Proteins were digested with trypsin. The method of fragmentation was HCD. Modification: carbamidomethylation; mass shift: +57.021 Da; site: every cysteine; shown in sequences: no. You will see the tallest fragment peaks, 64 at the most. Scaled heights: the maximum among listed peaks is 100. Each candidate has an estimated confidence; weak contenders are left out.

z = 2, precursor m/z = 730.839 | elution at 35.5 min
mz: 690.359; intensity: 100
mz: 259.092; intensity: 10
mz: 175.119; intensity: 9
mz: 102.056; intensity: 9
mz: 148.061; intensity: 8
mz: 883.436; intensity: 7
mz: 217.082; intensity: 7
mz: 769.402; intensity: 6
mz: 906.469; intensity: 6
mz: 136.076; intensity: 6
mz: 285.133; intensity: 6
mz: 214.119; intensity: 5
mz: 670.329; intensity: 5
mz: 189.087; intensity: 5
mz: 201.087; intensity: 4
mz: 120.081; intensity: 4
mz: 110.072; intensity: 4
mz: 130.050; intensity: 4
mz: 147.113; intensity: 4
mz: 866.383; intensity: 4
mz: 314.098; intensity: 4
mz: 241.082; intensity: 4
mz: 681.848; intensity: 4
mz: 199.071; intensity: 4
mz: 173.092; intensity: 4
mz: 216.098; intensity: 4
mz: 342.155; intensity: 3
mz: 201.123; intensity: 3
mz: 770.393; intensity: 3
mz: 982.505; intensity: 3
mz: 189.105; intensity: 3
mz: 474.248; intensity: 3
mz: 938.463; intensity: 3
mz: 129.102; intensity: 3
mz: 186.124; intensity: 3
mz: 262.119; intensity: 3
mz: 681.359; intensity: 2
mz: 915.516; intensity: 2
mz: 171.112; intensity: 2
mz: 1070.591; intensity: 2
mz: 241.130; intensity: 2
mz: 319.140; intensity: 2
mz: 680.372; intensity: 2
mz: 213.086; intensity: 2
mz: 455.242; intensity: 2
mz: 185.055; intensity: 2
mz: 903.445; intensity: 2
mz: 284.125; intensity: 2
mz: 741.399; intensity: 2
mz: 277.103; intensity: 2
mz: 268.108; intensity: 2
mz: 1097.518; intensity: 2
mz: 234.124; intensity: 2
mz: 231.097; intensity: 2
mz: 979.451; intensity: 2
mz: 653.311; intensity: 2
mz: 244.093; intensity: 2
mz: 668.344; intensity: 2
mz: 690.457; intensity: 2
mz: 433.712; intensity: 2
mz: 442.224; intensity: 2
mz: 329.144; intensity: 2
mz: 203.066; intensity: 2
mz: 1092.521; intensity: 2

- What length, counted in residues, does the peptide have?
  Peptide length = 13 residues.

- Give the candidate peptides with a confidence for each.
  {"FHGLTNVNVDSEE": "99%"}

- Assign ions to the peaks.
  102.056 -> immonium E, 110.072 -> immonium H, 120.081 -> immonium F, 130.050 -> y1-H2O, 148.061 -> y1, 259.092 -> y2-H2O, 277.103 -> y2, 285.133 -> b2, 329.144 -> int(NVD), 342.155 -> b3, 433.712 -> b8-NH3²⁺, 442.224 -> b8²⁺, 455.242 -> b4, 653.311 -> b6-NH3, 670.329 -> b6, 741.399 -> a7, 769.402 -> b7, 883.436 -> b8, 982.505 -> b9, 1097.518 -> b10

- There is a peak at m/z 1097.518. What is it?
  The m/z 1097.518 peak is b10, meaning the first 10 residues (FHGLTNVNVD), charge 1+.